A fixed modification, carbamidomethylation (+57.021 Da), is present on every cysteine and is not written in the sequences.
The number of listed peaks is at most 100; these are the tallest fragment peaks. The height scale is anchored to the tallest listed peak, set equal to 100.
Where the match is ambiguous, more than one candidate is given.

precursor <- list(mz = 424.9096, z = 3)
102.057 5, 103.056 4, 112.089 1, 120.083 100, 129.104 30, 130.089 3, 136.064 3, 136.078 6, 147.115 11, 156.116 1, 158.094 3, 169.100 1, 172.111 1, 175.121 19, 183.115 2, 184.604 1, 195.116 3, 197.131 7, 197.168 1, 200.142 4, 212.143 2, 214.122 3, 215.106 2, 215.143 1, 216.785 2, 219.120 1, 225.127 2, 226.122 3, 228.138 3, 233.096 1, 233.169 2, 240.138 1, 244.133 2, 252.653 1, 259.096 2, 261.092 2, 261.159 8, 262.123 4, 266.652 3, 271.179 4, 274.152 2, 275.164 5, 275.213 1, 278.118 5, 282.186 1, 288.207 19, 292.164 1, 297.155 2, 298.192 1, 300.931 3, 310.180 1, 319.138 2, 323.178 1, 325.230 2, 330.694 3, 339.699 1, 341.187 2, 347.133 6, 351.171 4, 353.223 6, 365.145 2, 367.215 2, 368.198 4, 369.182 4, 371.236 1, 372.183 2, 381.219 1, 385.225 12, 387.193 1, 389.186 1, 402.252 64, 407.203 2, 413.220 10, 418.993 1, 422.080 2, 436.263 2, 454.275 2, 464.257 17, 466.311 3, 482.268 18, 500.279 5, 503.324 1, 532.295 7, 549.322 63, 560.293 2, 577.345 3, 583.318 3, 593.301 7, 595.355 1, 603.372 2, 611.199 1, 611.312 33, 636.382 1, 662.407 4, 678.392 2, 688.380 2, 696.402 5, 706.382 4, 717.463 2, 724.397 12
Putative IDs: not identified
Observed mass: 1271.707 Da

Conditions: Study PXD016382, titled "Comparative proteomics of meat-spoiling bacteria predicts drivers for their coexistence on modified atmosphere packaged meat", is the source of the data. Conditions of this sample: material: bacterial cells; medium: meat simulation medium; time: exponential growth phase. Proteolysis: trypsin. MS/MS on Q Exactive HF-X, fragmentation by HCD.